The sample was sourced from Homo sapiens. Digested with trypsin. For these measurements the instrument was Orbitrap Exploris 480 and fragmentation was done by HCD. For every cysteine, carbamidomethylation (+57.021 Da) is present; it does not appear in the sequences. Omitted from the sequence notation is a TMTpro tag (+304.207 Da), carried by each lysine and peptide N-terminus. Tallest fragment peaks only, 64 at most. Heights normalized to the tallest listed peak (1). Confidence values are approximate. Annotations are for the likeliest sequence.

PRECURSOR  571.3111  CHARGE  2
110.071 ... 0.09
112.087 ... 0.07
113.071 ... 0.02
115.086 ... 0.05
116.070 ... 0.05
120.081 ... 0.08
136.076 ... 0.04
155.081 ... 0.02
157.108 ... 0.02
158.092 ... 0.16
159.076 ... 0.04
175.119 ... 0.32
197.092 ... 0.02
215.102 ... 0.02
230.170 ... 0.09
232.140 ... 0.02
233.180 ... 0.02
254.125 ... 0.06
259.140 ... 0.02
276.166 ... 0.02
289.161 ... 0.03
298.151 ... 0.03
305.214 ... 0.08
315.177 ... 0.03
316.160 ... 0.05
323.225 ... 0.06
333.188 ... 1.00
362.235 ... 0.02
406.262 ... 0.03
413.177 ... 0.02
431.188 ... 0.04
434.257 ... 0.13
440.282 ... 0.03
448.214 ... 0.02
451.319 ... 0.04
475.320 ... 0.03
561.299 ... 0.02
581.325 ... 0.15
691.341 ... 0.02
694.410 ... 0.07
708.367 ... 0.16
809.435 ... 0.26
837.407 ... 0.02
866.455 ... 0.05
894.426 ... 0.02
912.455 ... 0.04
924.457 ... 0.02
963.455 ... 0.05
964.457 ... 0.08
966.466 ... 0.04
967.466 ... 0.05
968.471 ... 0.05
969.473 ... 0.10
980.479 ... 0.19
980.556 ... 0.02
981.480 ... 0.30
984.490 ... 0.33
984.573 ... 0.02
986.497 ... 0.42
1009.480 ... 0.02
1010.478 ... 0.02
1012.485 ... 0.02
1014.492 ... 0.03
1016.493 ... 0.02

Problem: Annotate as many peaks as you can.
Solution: y1 +R = 175.119 | y2 +T = 276.166 | y3 +G = 333.188 | y4 +D = 448.214 | y5 +L = 561.299 | y6 +F = 708.367 | b1 +E = 434.257 | b2 +F = 581.325 | b3 +L = 694.410 | b4 +D = 809.435 | b5 +G = 866.455 | y1-H2O = 157.108 | y1-NH3 = 158.092 | y2-NH3 = 259.140 | y3-H2O = 315.177 | y3-NH3 = 316.160 | y4-NH3 = 431.188 | y6-NH3 = 691.341 | a1 = 406.262 | internal GT = 159.076 | imm R-NH3 = 112.087 | imm F = 120.081 | intact tag = 305.214

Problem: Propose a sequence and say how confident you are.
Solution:
- EFLDGTR	secure

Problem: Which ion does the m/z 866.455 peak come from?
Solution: m/z 866.455 corresponds to b5, i.e. the first 5 residues (EFLDG), charge 1+.

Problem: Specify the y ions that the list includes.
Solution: y1, y2, y3, y4, y5 and y6.

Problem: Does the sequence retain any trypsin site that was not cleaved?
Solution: The peptide contains none.

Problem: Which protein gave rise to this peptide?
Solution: Protein PML (PML, P29590), residues 176 to 182.